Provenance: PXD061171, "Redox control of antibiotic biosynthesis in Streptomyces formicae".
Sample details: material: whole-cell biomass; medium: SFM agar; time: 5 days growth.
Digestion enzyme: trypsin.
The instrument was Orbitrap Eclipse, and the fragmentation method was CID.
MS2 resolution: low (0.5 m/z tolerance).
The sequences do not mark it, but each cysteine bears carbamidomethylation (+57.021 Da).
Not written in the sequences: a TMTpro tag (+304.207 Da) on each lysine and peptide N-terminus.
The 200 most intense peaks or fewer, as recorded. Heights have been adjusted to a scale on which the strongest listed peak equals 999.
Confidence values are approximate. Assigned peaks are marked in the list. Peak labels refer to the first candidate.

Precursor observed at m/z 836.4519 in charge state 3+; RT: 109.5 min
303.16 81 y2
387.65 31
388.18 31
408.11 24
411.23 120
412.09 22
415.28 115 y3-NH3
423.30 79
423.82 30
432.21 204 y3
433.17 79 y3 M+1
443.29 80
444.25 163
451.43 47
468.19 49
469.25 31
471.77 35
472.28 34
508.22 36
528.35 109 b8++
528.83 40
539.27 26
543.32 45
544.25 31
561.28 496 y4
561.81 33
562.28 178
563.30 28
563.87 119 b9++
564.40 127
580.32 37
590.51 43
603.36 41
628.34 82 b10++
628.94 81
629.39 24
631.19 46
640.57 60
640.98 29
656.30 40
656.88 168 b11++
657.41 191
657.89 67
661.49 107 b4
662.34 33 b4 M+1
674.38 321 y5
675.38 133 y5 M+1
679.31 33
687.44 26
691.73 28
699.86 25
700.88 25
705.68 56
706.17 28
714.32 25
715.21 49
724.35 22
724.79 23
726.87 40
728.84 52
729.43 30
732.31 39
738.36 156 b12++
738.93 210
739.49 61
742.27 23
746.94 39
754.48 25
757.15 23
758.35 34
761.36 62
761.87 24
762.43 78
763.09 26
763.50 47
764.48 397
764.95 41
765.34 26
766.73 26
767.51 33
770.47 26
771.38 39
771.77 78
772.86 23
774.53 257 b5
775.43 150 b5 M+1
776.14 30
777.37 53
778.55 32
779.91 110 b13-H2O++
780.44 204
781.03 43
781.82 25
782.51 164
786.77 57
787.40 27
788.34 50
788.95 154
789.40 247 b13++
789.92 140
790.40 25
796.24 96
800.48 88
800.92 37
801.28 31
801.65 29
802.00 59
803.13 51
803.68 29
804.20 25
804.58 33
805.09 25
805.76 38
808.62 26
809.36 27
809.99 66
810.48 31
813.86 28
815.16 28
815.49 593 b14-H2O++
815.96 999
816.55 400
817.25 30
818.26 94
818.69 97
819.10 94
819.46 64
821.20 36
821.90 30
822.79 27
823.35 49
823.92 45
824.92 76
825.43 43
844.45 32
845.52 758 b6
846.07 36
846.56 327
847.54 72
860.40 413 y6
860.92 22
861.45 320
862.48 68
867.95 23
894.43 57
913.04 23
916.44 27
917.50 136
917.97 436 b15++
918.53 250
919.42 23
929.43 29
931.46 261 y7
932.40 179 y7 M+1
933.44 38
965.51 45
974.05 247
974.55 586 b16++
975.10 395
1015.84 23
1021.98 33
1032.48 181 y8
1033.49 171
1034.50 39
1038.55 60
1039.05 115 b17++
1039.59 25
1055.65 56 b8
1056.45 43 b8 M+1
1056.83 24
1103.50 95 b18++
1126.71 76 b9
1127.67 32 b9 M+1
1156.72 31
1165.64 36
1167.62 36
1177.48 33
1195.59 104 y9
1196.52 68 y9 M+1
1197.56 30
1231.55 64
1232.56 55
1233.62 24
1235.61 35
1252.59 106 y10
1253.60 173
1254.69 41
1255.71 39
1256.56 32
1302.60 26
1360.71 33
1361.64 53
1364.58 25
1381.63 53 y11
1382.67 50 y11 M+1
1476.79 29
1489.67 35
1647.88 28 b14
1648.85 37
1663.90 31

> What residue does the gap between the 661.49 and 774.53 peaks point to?
For a gap of 113.04, the match is leucine or isoleucine (L/I), with residue mass 113.08.

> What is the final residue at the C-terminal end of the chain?
Arginine (R).

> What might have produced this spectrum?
{"LTAALAPLAEGYTAWLEEQR": 0.99}

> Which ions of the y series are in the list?
y2, y3, y4, y5, y6, y7, y8, y9, y10 and y11.

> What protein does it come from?
Superfamily II DNA and RNA helicase (KY5_6042, A0A291QGX1), residues 352 to 371.